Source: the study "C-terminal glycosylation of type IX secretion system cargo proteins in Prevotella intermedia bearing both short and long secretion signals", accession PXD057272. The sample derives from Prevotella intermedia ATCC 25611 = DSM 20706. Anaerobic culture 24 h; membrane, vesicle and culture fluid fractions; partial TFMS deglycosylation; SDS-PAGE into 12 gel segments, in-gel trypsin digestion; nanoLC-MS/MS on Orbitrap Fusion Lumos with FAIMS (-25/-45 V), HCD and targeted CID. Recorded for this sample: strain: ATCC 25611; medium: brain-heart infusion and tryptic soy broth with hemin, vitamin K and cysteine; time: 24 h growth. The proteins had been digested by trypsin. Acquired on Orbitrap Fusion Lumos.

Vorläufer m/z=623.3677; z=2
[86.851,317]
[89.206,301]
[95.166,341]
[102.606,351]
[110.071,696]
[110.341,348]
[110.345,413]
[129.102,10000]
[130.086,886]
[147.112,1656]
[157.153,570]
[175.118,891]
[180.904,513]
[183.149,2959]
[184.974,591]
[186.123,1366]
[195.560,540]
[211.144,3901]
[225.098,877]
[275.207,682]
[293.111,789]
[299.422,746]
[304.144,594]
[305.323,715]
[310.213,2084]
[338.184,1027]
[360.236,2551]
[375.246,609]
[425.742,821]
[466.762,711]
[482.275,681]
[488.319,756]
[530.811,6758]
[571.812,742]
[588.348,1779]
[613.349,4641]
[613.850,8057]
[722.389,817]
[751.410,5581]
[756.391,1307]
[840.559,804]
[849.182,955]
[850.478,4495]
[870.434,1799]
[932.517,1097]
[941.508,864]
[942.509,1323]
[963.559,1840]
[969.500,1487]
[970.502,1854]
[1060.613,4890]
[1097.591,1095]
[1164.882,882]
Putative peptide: GKPLVYLDGRK (almost certain, 99%)
Elemental formula: C57H96N16O15; Theoretical neutral mass: 1244.7241 Da; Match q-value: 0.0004
Annotated peaks: 147.112: y1 | 360.236: y3 | 588.348: y5 | 751.410: y6 | 850.478: y7 | 425.742: y7²⁺ | 963.559: y8 | 1060.613: y9 | 530.811: y9²⁺ | 186.123: b2 | 129.102: y1-H2O | 130.086: y1-NH3 | 310.213: int. PLV